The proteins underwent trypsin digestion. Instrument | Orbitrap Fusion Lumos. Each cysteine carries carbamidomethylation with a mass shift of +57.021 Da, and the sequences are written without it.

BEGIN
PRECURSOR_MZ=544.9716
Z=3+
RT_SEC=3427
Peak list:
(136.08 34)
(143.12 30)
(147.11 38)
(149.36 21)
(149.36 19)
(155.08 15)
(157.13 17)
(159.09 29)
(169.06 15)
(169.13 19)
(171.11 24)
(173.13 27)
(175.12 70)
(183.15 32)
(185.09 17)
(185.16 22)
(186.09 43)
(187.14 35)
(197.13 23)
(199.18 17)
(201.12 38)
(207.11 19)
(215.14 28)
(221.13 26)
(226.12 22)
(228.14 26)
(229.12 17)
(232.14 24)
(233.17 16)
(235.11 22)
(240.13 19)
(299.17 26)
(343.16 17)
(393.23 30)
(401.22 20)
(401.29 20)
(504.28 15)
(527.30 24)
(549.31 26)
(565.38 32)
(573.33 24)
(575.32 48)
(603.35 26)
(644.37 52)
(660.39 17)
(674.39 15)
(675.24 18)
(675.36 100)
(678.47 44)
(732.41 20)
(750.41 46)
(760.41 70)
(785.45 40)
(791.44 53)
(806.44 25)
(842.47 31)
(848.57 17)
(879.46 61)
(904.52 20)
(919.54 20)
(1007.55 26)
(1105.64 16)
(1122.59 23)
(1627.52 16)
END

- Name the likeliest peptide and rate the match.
  LGIGGLDKEFSN[Deamidated]IIR [0.98]

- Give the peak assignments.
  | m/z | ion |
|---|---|
| 143.12 | a2 |
| 171.11 | b2 |
| 175.12 | y1 |
| 228.14 | int GIG |
| 343.16 | int GGLD |
| 401.29 | y3 |
| 504.28 | y8²⁺ |
| 603.35 | y5 |
| 675.36 | y12²⁺ |
| 732.41 | y6-H2O |
| 750.41 | y6 |
| 760.41 | y14²⁺ |
| 879.46 | y7 |
| 1007.55 | y8 |
| 1122.59 | y9 |

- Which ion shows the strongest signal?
  Identity of m/z 675.36: y12²⁺ - the last 12 residues (GGLDKEFSNIIR), charge 2+.